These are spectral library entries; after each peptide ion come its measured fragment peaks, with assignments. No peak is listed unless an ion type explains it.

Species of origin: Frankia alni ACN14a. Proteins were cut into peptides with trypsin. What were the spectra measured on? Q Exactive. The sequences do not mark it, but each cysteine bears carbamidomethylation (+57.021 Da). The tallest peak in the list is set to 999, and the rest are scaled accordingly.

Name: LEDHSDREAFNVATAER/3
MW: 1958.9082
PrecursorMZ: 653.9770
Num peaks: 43
175.119 388 y1
215.139 402 a2
225.098 98 int. HS
243.134 199 b2
253.093 125 int. DH
358.164 74 b3
375.201 100 y3
467.224 78 a4
476.246 448 y4
491.712 124 b8++
495.217 68 b4
527.234 334 b9++
534.926 195 y14+++
547.284 999 y5
573.266 131 y15+++
600.769 161 b10++
616.283 97 y16+++
632.324 234 y11++
646.352 326 y6
647.972 120 precursor-H2O+++
648.303 236 precursor-NH3+++
648.781 73 b11-H2O++
649.284 94 b11-H2O++ isotope
657.789 578 b11++
689.838 149 y12++
707.323 157 b12++
724.842 70 y13-NH3++
733.355 608 y13++
742.839 60 b13++
760.394 337 y7
793.371 101 b14++
801.885 568 y14++
820.364 54 b15-NH3++
850.392 57 y15-H2O++
859.399 557 y15++
907.465 127 y8
914.912 62 y16-H2O++
915.405 75 y16-NH3++
923.922 232 y16++
978.496 63 y9
1053.464 111 b9
1200.530 61 b10
1314.570 75 b11
Estimated probability: 99%

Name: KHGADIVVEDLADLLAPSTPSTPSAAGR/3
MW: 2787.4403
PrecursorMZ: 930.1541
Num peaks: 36
201.123 30 int. DI-CO
213.160 59 int. IV
229.118 48 int. DI
268.130 65 int. PST-H2O
286.141 35 int. PST
300.156 31 int. ADI
357.178 49 int. GADI
463.740 41 y10-H2O++
532.773 76 b10++
558.300 78 y6
564.786 75 y12++
589.318 56 b11++
600.304 36 y13++
622.334 32 b6
624.835 64 b12++
682.346 313 b13++
721.399 69 b7
738.889 136 b14++
795.433 69 b15++
820.472 52 b8
830.946 51 b16++
843.433 325 y9
944.479 46 y10
949.519 42 b9
1031.513 68 y11
1064.536 59 b10
1110.552 42 y12-H2O
1128.566 999 y12
1177.619 49 b11
1199.605 237 y13
1248.659 38 b12
1312.690 70 y14
1363.688 68 b13
1476.770 41 b14
1589.849 46 b15
1660.895 108 b16
Estimated probability: 99%

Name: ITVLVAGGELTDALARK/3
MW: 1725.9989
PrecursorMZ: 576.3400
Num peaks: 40
129.066 282 int. AG
129.102 155 y1-H2O
143.118 169 int. VA-CO
147.112 82 y1
171.113 232 int. VA
173.129 300 int. TV-CO
185.165 999 int. VL-CO
187.070 92 int. GE
187.144 689 a2
197.129 751 b2-H2O
201.124 341 int. TV
213.160 915 int. VL
215.139 555 b2
244.092 198 int. GGE
284.197 112 int. LVA
296.197 836 b3-H2O
303.214 78 y2
312.227 161 int. VLV
314.208 451 b3
315.130 173 int. AGGE
374.251 176 y3
387.728 78 y7++
413.274 79 int. TVLV
487.336 156 y4
537.302 145 y10++
558.372 545 y5
565.812 535 y11++
592.320 80 y12-H2O++
601.330 982 y12++
650.865 678 y13++
673.401 407 y6
707.406 387 y14++
756.941 206 y15++
774.448 766 y7
807.467 113 y16++
887.531 433 y8
1016.572 141 y9
1130.617 657 y11
1201.655 776 y12
1300.720 172 y13
Estimated probability: 99%

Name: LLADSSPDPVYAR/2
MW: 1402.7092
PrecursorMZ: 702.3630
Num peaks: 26
157.135 29 int. LA-CO
175.119 108 y1
185.128 40 int. LA
187.071 50 int. AD
199.181 714 a2
213.087 51 int. PD
227.175 490 b2
246.156 51 y2
256.094 25 int. ADS-H2O
274.103 42 int. ADS
298.212 57 b3
300.157 66 int. LAD
387.190 21 int. LADS
409.215 121 y3
413.237 54 b4
500.276 19 b5
588.315 23 y5-NH3
605.341 999 y5
720.369 34 y6
817.420 484 y7
904.451 170 y8
991.485 248 y9
1106.513 215 y10
1159.533 28 y11-H2O
1177.548 413 y11
1290.623 24 y12
Estimated probability: 99%

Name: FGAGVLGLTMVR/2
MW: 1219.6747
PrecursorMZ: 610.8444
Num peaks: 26
86.097 354 immonium L/I
120.081 617 immonium F
175.119 244 y1
177.103 95 a2
185.165 186 int. VL-CO
186.087 45 int. GAG
205.097 437 b2
213.160 89 int. VL
228.135 79 int. AGV
257.161 197 y2-NH3
276.134 97 b3
285.156 142 int. GAGV
305.160 71 a4
330.182 85 y6-NH3++
333.156 186 b4
404.229 327 a5
432.225 80 b5
500.289 44 y10-NH3++
506.276 138 y4
619.359 130 y5
676.381 823 y6
789.466 999 y7
888.534 121 y8
945.557 292 y9
1016.594 88 y10
1073.616 114 y11
Estimated probability: 99%

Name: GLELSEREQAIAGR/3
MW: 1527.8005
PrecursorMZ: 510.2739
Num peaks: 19
129.066 59 int. AG
143.118 999 a2
158.092 55 y1-NH3
171.113 480 b2
173.129 120 int. LS-CO
175.119 408 y1
201.123 103 int. LS
232.140 53 y2
286.150 57 y3-NH3
300.154 112 b3
303.179 126 y3
416.261 104 y4
450.754 122 y8++
487.303 98 y5
515.274 111 y9++
558.792 838 y10++
615.334 816 y11++
670.852 184 y12-H2O++
679.855 889 y12++
Estimated probability: 99%